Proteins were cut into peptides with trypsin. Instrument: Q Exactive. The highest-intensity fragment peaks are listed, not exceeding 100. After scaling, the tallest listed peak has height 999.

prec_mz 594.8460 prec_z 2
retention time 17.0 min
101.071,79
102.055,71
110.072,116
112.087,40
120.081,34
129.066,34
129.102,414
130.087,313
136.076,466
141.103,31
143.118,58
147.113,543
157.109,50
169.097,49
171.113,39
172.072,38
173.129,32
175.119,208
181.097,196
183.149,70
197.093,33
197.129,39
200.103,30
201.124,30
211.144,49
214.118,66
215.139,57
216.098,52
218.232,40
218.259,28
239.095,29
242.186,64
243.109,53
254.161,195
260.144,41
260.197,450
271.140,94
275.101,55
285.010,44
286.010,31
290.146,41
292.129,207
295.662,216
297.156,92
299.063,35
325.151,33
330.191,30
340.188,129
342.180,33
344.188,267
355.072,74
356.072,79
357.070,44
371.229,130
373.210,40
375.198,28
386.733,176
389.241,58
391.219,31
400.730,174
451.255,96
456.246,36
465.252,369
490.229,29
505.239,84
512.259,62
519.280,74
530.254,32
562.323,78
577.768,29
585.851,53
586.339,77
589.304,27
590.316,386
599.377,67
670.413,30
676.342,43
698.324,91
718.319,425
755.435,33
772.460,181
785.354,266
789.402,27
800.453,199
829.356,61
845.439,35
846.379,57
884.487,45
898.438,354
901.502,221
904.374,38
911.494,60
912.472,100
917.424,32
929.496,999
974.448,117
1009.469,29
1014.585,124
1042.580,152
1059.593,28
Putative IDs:
* RPHQAPIEIK (99%)
Modified residues: none; Precursor mass error: -0.0 ppm; Matched intensity: 59%; Bonds covered: 8 of 9; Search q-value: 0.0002; Residues the ladder does not order: R1-P2
Fragment assignments:
929.496 → b8+
147.113 → y1+
260.197 → y2+
129.102 → y1-H2O+
590.316 → b5+
465.252 → b8++
130.087 → y1-NH3+
344.188 → b6++
901.502 → a8+
295.662 → b5++
800.453 → b7+
254.161 → b2+
772.460 → a7+
400.730 → b7++
1042.580 → b9+
371.229 → y3-H2O+
340.188 → int PIE
1014.585 → a9+
110.072 → imm H
912.472 → b8-NH3+
297.156 → int QAP
101.071 → imm Q
562.323 → a5+
586.339 → prec-NH3++
519.280 → b4+
102.055 → imm E
183.149 → int PI-CO
599.377 → y5+
242.186 → y2-H2O+
911.494 → b8-H2O+
389.241 → y3+
211.144 → int PI
169.097 → int AP
373.210 → b3-H2O+
112.087 → imm R-NH3
456.246 → b8-H2O++
391.219 → b3+
141.103 → int AP-CO
200.103 → int QA
670.413 → y6+